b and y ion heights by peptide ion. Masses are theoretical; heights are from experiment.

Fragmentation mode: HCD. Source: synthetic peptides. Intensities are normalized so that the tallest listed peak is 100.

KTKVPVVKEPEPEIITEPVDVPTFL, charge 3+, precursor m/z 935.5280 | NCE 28
	132.102 <6.48> <y1>
	230.150 <4.98> <b2>
	279.170 <43.29> <y2>
	457.313 <12.83> <b4>
	477.271 <100.00> <y4>
	576.339 <8.36> <y5>
	787.961 <7.70> <b14++>
	844.503 <10.41> <b15++>
	895.027 <11.44> <b16++>
	959.548 <41.65> <b17++>
	1057.609 <8.91> <b19++>
	1076.575 <7.04> <y19++>
	1115.122 <48.44> <b20++>
	1164.657 <73.54> <b21++>

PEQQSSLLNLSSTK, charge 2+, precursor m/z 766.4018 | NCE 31
	147.113 <46.46> <y1>
	227.103 <100.00> <b2>
	335.193 <29.13> <y3>
	355.161 <51.66> <b3>
	422.225 <38.72> <y4>
	483.220 <38.57> <b4>
	535.309 <21.68> <y5>
	762.436 <40.65> <y7>
	875.520 <38.35> <y8>
	962.552 <46.26> <y9>
	1049.584 <87.35> <y10>
	1177.642 <35.23> <y11>
	1305.701 <28.49> <y12>

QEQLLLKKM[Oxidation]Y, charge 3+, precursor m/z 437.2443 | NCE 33
	182.081 <76.51> <y1>
	258.108 <32.03> <b2>
	293.157 <18.48> <y4++>
	329.117 <39.75> <y2>
	349.699 <42.99> <y5++>
	386.167 <15.12> <b3>
	406.241 <61.52> <y6++>
	457.212 <74.37> <y3>
	462.783 <38.75> <y7++>
	526.812 <7.64> <y8++>
	564.826 <22.62> <b9++>
	585.307 <100.00> <y4>
	591.334 <4.72> <y9++>
	698.391 <83.89> <y5>
	811.475 <25.42> <y6>
	924.559 <8.54> <y7>